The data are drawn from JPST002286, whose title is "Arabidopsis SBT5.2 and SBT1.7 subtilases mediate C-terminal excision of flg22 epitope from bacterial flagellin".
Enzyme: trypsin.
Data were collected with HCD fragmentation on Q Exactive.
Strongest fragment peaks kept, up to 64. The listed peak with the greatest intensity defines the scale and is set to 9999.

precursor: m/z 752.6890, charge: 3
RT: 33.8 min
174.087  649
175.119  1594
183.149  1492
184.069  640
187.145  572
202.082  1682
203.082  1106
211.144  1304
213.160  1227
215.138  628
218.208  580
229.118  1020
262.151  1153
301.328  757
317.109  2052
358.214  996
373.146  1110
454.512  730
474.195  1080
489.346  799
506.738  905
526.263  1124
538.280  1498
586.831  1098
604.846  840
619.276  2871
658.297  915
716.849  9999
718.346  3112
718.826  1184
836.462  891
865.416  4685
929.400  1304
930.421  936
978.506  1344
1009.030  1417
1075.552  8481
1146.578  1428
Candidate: NSDIVEMASYAPLFVNTNDR
Estimated probability: 99%
Could also be: none found
Explained intensity: 57%
Bond coverage: 9 of 19
Observed mass: 2255.045 Da
Order not fixed by the main ion series: N1-S2, I4-E6, M7-A11, N16-D19
Explained peaks: {"a2": 174.087, "y1": 175.119, "internal PL-CO": 183.149, "b2-H2O": 184.069, "b2": 202.082, "internal PL": 211.144, "internal IV": 213.160, "internal DI": 229.118, "b3": 317.109, "internal PLF": 358.214, "y9++": 538.280, "y5": 619.276, "b6": 658.297, "y6": 718.346, "y7": 865.416, "b9-H2O": 929.400, "y8": 978.506, "y9": 1075.552}